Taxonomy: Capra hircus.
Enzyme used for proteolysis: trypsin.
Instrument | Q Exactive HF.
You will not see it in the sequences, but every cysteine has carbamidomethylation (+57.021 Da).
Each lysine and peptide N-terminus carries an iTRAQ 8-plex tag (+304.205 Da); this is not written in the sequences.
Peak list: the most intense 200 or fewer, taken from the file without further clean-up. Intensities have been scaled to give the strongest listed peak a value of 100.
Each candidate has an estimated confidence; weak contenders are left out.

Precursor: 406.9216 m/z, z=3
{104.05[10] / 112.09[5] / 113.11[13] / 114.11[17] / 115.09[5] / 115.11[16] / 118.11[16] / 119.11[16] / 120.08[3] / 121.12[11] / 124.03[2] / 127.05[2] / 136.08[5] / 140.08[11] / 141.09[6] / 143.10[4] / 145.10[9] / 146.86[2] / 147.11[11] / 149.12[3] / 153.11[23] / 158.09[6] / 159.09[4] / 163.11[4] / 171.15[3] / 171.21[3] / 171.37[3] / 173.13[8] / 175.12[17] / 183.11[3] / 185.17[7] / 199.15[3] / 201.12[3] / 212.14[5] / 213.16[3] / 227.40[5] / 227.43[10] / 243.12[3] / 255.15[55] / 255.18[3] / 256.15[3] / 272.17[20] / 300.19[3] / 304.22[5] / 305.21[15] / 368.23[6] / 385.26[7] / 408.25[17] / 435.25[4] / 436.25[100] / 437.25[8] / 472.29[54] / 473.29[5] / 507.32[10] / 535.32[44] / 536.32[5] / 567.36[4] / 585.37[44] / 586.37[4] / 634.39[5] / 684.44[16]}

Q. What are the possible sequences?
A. MVVLSLPR
Estimated confidence: high
Alternatives: none

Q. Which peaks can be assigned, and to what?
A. 175.12: y1, 272.17: y2, 385.26: y3, 472.29: y4, 585.37: y5, 684.44: y6, 436.25: b1, 535.32: b2, 634.39: b3, 158.09: y1-17, 255.15: y2-17, 368.23: y3-17, 567.36: y5-18, 507.32: a2, 171.15: int(VV-28), 173.13: int(LS-28), 183.11: int(LS-18), 185.17: int(VL-28), 199.15: int(VV), 201.12: int(LS), 213.16: int(VL), 300.19: int(VLS), 104.05: immonium M, 112.09: immonium R-17, 113.11: reporter ion, 114.11: reporter ion, 115.11: reporter ion, 118.11: reporter ion, 119.11: reporter ion, 121.12: reporter ion, 256.15: y2-17 iso1, 437.25: b1 iso1, 473.29: y4 iso1, 536.32: b2 iso1, 586.37: y5 iso1

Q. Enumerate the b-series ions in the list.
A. b1, b2 and b3.

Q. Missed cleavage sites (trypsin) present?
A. None.